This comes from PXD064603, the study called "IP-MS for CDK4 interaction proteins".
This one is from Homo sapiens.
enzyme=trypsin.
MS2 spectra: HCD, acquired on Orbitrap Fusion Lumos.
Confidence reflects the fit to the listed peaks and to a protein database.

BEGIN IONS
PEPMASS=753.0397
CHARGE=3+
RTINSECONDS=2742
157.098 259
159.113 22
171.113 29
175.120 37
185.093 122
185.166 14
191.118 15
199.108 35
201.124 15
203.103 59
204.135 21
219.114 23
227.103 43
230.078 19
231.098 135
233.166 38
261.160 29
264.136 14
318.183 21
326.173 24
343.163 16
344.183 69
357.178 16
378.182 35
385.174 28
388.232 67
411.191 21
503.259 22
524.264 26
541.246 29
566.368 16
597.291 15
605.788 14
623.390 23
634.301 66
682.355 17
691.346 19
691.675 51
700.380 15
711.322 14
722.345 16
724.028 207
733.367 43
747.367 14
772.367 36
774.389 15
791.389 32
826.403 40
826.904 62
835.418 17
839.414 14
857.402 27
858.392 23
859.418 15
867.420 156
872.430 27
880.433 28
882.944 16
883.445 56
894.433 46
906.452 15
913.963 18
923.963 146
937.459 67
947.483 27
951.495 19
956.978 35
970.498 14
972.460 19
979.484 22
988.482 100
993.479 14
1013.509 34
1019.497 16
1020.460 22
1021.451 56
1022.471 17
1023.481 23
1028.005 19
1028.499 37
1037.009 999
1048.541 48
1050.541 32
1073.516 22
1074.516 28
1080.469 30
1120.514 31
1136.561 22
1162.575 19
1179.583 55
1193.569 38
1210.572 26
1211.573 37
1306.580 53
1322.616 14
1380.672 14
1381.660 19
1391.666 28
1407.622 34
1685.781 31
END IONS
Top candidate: SPPELGERPDELGFVMDNVR
Match confidence: 0.99
Modifications: none
Precursor error: +5.7 ppm
Explained intensity: 59%
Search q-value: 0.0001
Species: Homo sapiens
Order taken from the database: G6-E7, P9-D10, N18-V19
Interpreted peaks:
1037.009	y18²⁺
157.098	a2
724.028	y19³⁺
867.420	y15²⁺
923.963	y16²⁺
185.093	b2
988.482	y17²⁺
388.232	y3
937.459	y8
634.301	y5
1179.583	y10
691.675	y18³⁺
733.367	y6
227.103	PE internal
175.120	y1
1028.499	y18-NH3²⁺
199.108	PE-CO internal
1050.541	y9
171.113	LG internal
1391.666	y12
880.433	y7
979.484	y17-H2O²⁺
503.259	y4
318.183	LGF internal
411.191	b4
1028.005	y18-H2O²⁺
230.078	DN internal
682.355	PELGER internal
774.389	y13²⁺
747.367	p-NH3³⁺
264.136	b3-H2O